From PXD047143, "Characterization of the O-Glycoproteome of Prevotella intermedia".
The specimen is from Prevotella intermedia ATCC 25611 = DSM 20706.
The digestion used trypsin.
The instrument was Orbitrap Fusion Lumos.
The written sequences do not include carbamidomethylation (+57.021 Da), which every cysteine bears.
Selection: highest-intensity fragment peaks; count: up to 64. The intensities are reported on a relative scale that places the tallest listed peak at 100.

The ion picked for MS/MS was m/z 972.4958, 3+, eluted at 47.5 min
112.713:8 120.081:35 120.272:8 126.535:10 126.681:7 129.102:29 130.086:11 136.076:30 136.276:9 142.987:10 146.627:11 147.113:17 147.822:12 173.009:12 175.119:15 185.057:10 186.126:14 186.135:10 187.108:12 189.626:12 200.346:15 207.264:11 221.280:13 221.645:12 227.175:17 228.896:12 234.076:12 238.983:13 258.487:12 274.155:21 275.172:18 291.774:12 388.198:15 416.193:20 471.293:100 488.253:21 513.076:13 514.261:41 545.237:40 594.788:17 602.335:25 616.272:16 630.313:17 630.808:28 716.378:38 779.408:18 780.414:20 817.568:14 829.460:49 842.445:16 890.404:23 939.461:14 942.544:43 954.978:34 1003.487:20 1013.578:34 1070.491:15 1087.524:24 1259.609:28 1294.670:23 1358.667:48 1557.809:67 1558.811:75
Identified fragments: 147.113 -> y1; 275.172 -> y3; 471.293 -> y5; 602.335 -> y6; 716.378 -> y7; 829.460 -> y8; 942.544 -> y9; 1013.578 -> y10; 1557.809 -> y15; 779.408 -> y15(2+); 514.261 -> b5; 890.404 -> b8; 1003.487 -> b9; 594.788 -> b11(2+); 1259.609 -> b12; 1358.667 -> b13; 129.102 -> y1-18; 130.086 -> y1-17; 1294.670 -> b13-64; 227.175 -> internal-LL; 416.193 -> internal-PGFN; 545.237 -> internal-PGFNE; 616.272 -> internal-PGFNEA; 120.081 -> immonium F; 1558.811 -> y15 13C
What it could be:
* KNDGVTM[Oxidation]QIGQAVPGFNEALLNMPVGAK 99%
Modifications: oxidation on M7
Error: -0.9 ppm
Explained intensity: 61%
Bond coverage: 14 of 27
Termini: one end was not made by the enzyme